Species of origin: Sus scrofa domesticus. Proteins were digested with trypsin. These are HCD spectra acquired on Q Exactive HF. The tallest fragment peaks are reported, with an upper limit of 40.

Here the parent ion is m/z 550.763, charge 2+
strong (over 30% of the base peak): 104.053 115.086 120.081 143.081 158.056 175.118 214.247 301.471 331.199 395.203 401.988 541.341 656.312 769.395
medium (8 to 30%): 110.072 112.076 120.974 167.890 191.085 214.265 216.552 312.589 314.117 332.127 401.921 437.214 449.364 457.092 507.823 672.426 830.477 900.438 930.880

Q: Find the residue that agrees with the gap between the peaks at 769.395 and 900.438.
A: Taking the difference yields 131.043, in agreement with methionine (M), residue mass 131.040.

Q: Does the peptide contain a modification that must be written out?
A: Yes. What should be reported: acetylation on the N-terminus.

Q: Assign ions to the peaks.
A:
m/z 656.31: y5
m/z 769.40: y6
m/z 104.05: M immonium
m/z 120.08: F immonium
m/z 395.20: y3
m/z 175.12: y1
m/z 332.13: b3
m/z 900.44: y7
m/z 314.12: b3-H2O

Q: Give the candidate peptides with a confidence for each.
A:
- [+42.0106]-ASMLNFYGR - 99%

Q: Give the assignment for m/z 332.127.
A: mz=332.127; ion=b3; description=the first 3 residues (ASM), charge 1+